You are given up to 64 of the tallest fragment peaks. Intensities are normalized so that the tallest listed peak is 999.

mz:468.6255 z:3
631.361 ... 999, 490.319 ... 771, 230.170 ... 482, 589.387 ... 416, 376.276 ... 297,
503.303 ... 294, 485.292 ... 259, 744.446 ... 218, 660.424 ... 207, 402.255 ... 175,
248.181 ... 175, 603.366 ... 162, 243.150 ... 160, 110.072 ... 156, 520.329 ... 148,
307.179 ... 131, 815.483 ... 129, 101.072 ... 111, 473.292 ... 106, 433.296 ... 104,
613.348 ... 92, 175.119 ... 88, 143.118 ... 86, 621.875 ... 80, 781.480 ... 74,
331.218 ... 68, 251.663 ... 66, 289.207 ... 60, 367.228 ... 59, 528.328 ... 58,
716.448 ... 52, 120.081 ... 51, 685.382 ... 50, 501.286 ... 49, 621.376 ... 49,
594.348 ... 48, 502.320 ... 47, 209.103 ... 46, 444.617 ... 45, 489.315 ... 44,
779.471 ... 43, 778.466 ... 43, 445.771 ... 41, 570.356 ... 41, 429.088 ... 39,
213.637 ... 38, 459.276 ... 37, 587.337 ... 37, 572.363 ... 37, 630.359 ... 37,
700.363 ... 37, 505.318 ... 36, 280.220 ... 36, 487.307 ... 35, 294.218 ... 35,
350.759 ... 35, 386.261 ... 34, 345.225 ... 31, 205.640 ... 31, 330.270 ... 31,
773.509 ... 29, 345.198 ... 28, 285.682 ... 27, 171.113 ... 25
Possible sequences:
1) (tmt)-TATQLAVNK(tmt) (confidence 99%)
Modified residues: a TMT 6/10/11-plex tag on the N-terminus and a TMT 6/10/11-plex tag on K9; Elemental formula: C56[13C]8H112N14[15N]2O18; Mass error: -0.2 ppm; Share of listed intensity explained: 67%; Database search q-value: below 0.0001; Neutral mass: 1402.855 Da; Residues whose order the peaks leave open: none
Peak identities: 376.28 is y1+ | 490.32 is y2+ | 589.39 is y3+ | 660.42 is y4+ | 773.51 is y5+ | 331.22 is b1+ | 402.26 is b2+ | 503.30 is b3+ | 631.36 is b4+ | 744.45 is b5+ | 815.48 is b6+ | 473.29 is y2-NH3+ | 572.36 is y3-NH3+ | 528.33 is y8-H2O++ | 485.29 is b3-H2O+ | 613.35 is b4-H2O+ | 603.37 is a4+ | 716.45 is a5+ | 143.12 is internal-AV-CO | 171.11 is internal-AV | 101.07 is imm. Q | 230.17 is cleaved tag

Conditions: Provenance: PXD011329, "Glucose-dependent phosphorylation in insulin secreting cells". The sample was obtained from Rattus norvegicus. RIPA lysis, TCEP reduction, iodoacetamide alkylation, methanol/chloroform precipitation, trypsin/LysC digestion, TMT10plex labelling and pooling, TiO2 phosphopeptide enrichment; nano RP-LC MS/MS on an LTQ Orbitrap Elite with C18 PepMap columns. The sample: strain: INS-1E; material: cell lysate; medium: Krebs-Ringer bicarbonate HEPES buffer; multiplexed conditions: high glucose 16.7 mM and low glucose 2.5 mM at 5, 30 and 60 min. Cleaved with trypsin. Acquired on LTQ Orbitrap Elite.